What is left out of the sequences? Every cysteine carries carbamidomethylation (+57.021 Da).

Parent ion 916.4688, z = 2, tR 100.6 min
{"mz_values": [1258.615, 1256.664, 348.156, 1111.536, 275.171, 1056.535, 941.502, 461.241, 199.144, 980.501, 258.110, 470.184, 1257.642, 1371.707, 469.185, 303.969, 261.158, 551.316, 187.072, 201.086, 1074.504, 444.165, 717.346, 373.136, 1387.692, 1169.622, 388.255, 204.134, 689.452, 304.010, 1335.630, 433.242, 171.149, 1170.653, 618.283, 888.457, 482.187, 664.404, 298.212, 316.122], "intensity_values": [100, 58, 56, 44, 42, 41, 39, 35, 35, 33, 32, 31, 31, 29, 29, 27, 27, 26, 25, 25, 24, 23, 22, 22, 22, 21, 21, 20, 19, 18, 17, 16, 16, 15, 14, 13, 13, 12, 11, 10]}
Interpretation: AEFLIFMNTELGAFTK [fairly high]
Mods: none | Elemental formula: C86H130N18O24S | Mass error: +0.2 ppm | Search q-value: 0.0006 | Organism: Bos taurus
Labelled peaks: 201.09 b2, 348.16 b3, 433.24 a4, 461.24 b4, 980.50 y9, 1111.54 y10, 1258.62 y11, 1371.71 y12
Another precursor seems to contribute: GEADAMSLDGGYLYIAGK (2+), giving 187.07 b2, 204.13 y2, 258.11 b3, 275.17 y3, 373.14 b4, 388.26 y4, 551.32 y5, 664.40 y6, 1056.54 y10, 1169.62 y11, 1387.69 y13

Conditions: The analysed material came from Bos taurus. Conditions of this sample: material: testes parenchyma. The peptides come from proteins digested with trypsin. Instrument used: Q Exactive. Fragmentation used: HCD.